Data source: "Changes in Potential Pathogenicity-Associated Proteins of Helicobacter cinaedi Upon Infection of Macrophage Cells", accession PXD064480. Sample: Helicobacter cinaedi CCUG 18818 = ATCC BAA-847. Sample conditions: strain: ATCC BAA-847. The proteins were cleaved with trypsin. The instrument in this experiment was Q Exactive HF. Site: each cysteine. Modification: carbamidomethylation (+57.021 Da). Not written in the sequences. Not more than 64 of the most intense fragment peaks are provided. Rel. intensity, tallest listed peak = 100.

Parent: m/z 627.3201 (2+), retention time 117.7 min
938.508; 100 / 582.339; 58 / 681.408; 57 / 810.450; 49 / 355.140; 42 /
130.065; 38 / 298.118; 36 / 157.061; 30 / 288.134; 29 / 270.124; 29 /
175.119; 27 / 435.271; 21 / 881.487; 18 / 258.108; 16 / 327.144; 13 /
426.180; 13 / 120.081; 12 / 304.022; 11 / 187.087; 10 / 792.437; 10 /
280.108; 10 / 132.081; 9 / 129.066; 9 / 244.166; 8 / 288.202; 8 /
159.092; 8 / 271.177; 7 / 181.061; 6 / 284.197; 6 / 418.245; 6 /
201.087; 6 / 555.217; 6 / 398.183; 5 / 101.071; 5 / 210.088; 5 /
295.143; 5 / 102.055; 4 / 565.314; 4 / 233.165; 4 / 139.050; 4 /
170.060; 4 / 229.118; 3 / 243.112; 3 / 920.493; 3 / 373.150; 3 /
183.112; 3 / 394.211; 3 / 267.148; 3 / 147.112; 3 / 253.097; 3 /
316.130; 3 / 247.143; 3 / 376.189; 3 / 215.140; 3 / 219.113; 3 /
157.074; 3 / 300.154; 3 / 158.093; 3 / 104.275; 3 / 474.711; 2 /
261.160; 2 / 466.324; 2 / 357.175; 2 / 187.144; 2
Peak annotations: y1 = 175.119; y2 = 288.202; y3 = 435.271; y4 = 582.339; y5 = 681.408; y6 = 810.450; y7 = 881.487; y8 = 938.508; b2 = 316.130; b3 = 373.150; y1-NH3 = 158.093; y2-NH3 = 271.177; y3-NH3 = 418.245; y4-NH3 = 565.314; y6-H2O = 792.437; y8-H2O = 920.493; b2-H2O = 298.118; b3-H2O = 355.140; b4-H2O = 426.180; b5-H2O = 555.217; a1 = 102.055; a2 = 288.134; GA-CO internal = 101.071; GA internal = 129.066; AE internal = 201.087; EV internal = 229.118; FL-CO internal = 233.165; VF internal = 247.143; GAE internal = 258.108; FL internal = 261.160; FF-CO internal = 267.148; FF internal = 295.143; AEV internal = 300.154; GAEV internal = 357.175; EVF internal = 376.189; VFF internal = 394.211; Imm-F = 120.081; Imm-W = 159.092
Possible sequences:
1. EWGAEVFFLR [99%]
Modifications: none | Calculated mass: 1252.6241 Da | Precursor mass error: +1.3 ppm | Cleavages seen: 8 of 9 | Precursor neutral mass: 1252.626 Da | Residues whose order the peaks leave open: E1-W2